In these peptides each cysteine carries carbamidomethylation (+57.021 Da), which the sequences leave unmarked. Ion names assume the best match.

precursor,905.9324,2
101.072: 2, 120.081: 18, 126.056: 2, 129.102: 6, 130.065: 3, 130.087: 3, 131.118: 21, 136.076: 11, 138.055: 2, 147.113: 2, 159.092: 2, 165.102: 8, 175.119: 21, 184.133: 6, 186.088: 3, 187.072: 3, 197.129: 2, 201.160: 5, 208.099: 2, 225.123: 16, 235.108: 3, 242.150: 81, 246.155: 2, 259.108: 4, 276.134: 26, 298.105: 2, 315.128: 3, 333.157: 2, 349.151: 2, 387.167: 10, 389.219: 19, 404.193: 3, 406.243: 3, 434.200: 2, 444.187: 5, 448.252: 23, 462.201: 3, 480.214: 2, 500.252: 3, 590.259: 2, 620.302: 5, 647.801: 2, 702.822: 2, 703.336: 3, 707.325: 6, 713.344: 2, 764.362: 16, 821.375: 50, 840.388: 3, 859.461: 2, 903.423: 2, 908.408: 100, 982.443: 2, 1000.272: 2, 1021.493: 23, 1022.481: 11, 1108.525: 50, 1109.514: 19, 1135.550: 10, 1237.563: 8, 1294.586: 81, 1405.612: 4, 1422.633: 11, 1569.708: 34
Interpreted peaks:
101.072,immonium Q
120.081,immonium F
175.119,y1
186.088,int(QG)
187.072,int(GE)
225.123,b2-NH3
242.150,b2
246.155,y2
276.134,int(QF)
315.128,int(QGE)
333.157,int(FQG)
389.219,b3
404.193,int(QFQ)
448.252,y4
462.201,int(FQGE)
500.252,b4-NH3
620.302,y6
647.801,y14++
702.822,y15-H2O++
703.336,b6
707.325,y7
764.362,y8
821.375,y9
840.388,y17-H2O++
908.408,y10
1021.493,y11
1108.525,y12
1237.563,y13
1294.586,y14
1405.612,y15-NH3
1422.633,y15
1569.708,y16
Matches:
1. IQFQGESLSGGSGDTTAR [99%]
Modified residues: none | Molecular formula: C74H119N23O30 | Monoisotopic mass: 1809.8493 Da | Error: +0.5 ppm

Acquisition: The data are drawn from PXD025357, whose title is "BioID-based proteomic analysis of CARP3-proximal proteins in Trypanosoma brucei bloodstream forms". The sample was sourced from Trypanosoma brucei. The sample: material: cells; time: bloodstream form. The sample was digested using trypsin. Analysis was carried out on Q Exactive. The software merged each recognised isotope cluster into one peak at charge 1.